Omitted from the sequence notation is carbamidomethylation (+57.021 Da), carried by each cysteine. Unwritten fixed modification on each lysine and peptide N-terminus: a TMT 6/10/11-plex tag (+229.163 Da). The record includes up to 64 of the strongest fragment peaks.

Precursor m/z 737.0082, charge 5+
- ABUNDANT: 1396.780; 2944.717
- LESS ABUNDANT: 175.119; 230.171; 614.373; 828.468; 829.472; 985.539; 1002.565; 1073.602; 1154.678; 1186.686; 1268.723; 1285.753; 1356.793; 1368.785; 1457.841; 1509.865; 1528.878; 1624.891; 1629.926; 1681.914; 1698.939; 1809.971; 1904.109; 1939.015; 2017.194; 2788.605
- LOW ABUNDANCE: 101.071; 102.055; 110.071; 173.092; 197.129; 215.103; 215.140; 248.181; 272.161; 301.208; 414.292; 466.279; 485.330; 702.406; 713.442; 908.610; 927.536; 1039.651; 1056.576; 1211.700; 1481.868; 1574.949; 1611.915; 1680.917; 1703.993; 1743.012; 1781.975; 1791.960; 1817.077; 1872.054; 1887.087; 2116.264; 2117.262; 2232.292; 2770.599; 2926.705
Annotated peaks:
  175.12 y1
  466.28 y4
  1002.57 y8
  1073.60 y9
  1186.69 y10
  1285.75 y11
  1356.79 y12
  1457.84 y13
  1528.88 y14
  1629.93 y15
  1743.01 y16
  1872.05 y17
  301.21 b1
  414.29 b2
  908.61 b4
  1039.65 b5
  1154.68 b6
  1211.70 b7
  1268.72 b8
  1396.78 b9
  1509.87 b10
  1624.89 b11
  1681.91 b12
  1809.97 b13
  1939.02 b14
  702.41 y6-17
  985.54 y8-17
  1056.58 y9-17
  1611.92 y15-18
  1791.96 b13-18
  1368.79 a9
  1481.87 a10
  1781.98 a13
  173.09 TA internal
  197.13 IT-18 internal
  215.14 IT internal
  272.16 TAV internal
  101.07 imm. Q
  102.06 imm. E
  110.07 imm. H
  230.17 intact tag
Call: ALKHMDGGQIDGQEITATAVLAPWPRPPPR
Probability correct: 99%
Close rivals: none
Modifications: only the fixed ones; Protein: RNA-binding protein with serine-rich domain 1 (RNPS1, Q15287); Precursor neutral mass: 3680.005 Da; Order not shown by the fragments: K3-H4, P23-R26

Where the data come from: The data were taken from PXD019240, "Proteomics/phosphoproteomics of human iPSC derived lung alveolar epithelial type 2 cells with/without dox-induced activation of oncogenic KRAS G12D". Species sampled: Homo sapiens. Protein digestion was performed with trypsin. Run on Q Exactive HF-X. Peaks come from MaxQuant's processed lists, in which most multiply charged fragments are given as 1+.